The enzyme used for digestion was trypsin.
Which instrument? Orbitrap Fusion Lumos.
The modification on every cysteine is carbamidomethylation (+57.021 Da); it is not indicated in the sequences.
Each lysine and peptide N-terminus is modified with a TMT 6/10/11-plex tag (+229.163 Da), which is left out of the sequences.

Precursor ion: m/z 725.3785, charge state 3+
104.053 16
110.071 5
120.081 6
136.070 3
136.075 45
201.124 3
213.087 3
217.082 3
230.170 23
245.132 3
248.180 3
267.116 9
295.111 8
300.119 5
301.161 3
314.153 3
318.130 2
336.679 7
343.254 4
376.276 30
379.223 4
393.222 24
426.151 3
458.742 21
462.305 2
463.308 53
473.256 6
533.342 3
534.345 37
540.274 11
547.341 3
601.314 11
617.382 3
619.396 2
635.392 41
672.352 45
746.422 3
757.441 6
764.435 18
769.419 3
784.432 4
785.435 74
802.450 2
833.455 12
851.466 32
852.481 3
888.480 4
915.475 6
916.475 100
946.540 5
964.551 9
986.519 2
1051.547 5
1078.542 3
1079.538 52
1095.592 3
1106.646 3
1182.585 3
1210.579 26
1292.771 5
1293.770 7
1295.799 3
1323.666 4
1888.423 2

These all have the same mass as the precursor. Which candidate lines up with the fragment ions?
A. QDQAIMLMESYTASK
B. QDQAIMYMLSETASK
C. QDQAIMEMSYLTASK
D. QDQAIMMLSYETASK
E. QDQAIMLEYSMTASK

Chosen: B (QDQAIMYMLSETASK).

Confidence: very strong, 99%
Fragment assignments:
b6	916.475
b5	785.435
y2	463.308
b7	1079.538
b4	672.352
Y immonium	136.075
y4	635.392
y3	534.345
y6	851.466
y1	376.276
b8	1210.579
intact tag	230.170
y5	764.435
M immonium	104.053
y6-H2O	833.455
b3	601.314
internal-MY-CO	267.116
y7	964.551
internal-MY	295.111
b2	473.256
a5	757.441
internal-SET-H2O	300.119
a7	1051.547
y7-H2O	946.540
a6	888.480
b9	1323.666
y4-H2O	617.382
internal-LS	201.124
y8	1095.592
internal-SE	217.082
a8	1182.585
internal-IM	245.132
y5-H2O	746.422
internal-MYM	426.151
internal-SET	318.130